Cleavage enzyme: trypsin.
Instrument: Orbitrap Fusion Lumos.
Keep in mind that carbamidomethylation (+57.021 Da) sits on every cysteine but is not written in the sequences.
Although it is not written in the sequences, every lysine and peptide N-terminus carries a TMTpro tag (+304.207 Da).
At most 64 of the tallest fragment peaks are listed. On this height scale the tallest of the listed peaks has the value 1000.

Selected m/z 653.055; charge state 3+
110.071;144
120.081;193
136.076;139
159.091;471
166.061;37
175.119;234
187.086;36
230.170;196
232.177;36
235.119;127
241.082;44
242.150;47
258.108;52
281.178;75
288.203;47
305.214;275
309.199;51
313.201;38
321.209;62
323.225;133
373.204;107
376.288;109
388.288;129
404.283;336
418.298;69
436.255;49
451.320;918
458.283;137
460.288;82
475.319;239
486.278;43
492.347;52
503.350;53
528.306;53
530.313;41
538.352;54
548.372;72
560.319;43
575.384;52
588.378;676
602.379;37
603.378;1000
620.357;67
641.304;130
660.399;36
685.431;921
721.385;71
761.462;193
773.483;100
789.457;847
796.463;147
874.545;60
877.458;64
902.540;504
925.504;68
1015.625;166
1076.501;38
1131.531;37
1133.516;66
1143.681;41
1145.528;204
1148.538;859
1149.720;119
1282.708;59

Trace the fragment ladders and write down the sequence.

The precursor m/z of 653.055 at charge 3+ translates to a neutral mass of 1956.143 Da.

Here is the y series, read from the C-terminus and starting from water plus a proton (19.018):
y1 451.320: +432.302 = K(+304.21)
y2 588.378: +137.058 = H
y3 685.431: +97.053 = P
Difference between MH+ and the last y ion: 1271.72 = an unassigned stretch

b ladder, starting at 1.007 for a proton, read from the N-terminus:
b1 404.283: +403.276 = V with the terminal +304.21
b2 475.319: +71.036 = A
b3 603.378: +128.059 = Q
b4 789.457: +186.079 = W
b5 902.540: +113.083 = L/I
b6 1015.625: +113.085 = L/I
b7 1143.681: +128.056 = Q

b 1143.681 plus y 685.431 differs from the neutral mass plus two protons by 129.05 = E

The peptide VAQWLIQEPHK is the match, with a theoretical mass of 1956.144 Da. The ladders do not distinguish L from I.

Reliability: firm
Labelled peaks: 110.071 (H immonium), 159.091 (W immonium), 235.119 (internal PH), 242.150 (internal IQ), 258.108 (internal QE), 305.214 (tag ion), 376.288 (a1), 404.283 (b1), 451.320 (y1), 475.319 (b2), 575.384 (a3), 588.378 (y2), 603.378 (b3), 685.431 (y3), 761.462 (a4), 789.457 (b4), 796.463 (y4-H2O), 874.545 (a5), 902.540 (b5), 925.504 (y5-NH3), 1015.625 (b6), 1143.681 (b7)